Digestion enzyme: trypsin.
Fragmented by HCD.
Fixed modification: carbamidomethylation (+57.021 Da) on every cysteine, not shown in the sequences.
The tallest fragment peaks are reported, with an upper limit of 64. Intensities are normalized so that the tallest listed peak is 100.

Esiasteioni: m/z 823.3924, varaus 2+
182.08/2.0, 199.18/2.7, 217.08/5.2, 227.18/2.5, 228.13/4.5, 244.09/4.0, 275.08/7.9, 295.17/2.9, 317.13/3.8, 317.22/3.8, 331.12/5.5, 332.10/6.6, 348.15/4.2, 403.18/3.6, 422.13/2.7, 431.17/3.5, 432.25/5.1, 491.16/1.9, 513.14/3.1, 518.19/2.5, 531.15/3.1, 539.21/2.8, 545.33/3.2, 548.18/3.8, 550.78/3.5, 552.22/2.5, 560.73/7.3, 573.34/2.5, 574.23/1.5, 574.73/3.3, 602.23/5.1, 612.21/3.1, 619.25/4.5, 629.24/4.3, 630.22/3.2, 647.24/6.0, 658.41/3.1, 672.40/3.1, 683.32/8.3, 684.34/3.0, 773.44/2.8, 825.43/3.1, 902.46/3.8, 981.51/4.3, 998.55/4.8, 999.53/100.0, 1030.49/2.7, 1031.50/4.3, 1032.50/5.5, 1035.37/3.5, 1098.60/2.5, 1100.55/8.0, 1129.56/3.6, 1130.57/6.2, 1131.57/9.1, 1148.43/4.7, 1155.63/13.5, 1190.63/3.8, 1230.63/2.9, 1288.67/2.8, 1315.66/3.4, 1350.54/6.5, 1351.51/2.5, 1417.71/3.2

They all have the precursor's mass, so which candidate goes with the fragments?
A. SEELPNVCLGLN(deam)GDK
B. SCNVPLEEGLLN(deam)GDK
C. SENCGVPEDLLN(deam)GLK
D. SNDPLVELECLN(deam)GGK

Option C. b and y ions matched to peaks: 1 for A, 0 for B, 14 for C and 0 for D.

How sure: 0.99
Annotated peaks: y3+ +GLK at 317.22 | y4+ +N(deam) at 432.25 | y5+ +L at 545.33 | y6+ +L at 658.41 | y7+ +D at 773.44 | y9+ +PE at 999.53 | y10+ +V at 1098.60 | y11+ +G at 1155.63 | y12+ +C at 1315.66 | b2+ +SE at 217.08 | b3+ +N at 331.12 | b4+ +C at 491.16 | b5+ +G at 548.18 | b6+ +V at 647.24 | b5-NH3+ at 531.15 | b6-H2O+ at 629.24 | b6-NH3+ at 630.22 | a6+ at 619.25 | internal LL-CO at 199.18 | internal LL at 227.18 | internal EN at 244.09 | internal NC at 275.08 | internal CGV at 317.13 | internal NCG at 332.10 | internal NCGV at 431.17 | internal PEDLLN(deam) at 683.32